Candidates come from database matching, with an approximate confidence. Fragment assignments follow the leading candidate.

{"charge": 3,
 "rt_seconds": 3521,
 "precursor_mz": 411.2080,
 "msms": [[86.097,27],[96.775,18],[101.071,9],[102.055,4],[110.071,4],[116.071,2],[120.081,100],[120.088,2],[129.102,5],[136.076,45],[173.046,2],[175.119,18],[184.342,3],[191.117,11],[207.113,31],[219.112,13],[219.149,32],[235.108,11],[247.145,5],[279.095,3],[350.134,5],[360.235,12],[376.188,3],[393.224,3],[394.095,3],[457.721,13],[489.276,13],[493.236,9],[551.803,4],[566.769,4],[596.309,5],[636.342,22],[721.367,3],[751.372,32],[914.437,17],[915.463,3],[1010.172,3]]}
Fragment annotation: y1 175.12, y3 360.24, y4 489.28, y5 636.34, y6 751.37, y6^2 376.19, y7 914.44, y7^2 457.72, y8^2 493.24, y9^2 566.77, b2 247.15, a2 219.15, FA-CO internal 191.12, AY-CO internal 207.11, FA internal 219.11, AY internal 235.11, YD internal 279.10, AYD internal 350.13, E immonium 102.06, F immonium 120.08, Y immonium 136.08
Peptide: VFAYDFEGKR - very strong
Chemical formula: C58H82N14O16 | Calculated monoisotopic mass: 1230.6033 Da | Intensity explained: 81% | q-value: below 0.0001 | Measured neutral mass: 1230.602 Da

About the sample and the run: Species listed for the study: Escherichia coli and Bacillus subtilis subsp. subtilis 6051-HGW. Recorded for this sample: strain: ATCC 6051; material: cells; medium: Bacillus minimal medium with glucose; treatment: glucose-2-13C labeling; dose: 0% 13C2 glucose (natural abundance). Proteins were cut into peptides with trypsin. The peptide ions were fragmented by HCD; the mass spectrometer was Q Exactive Plus.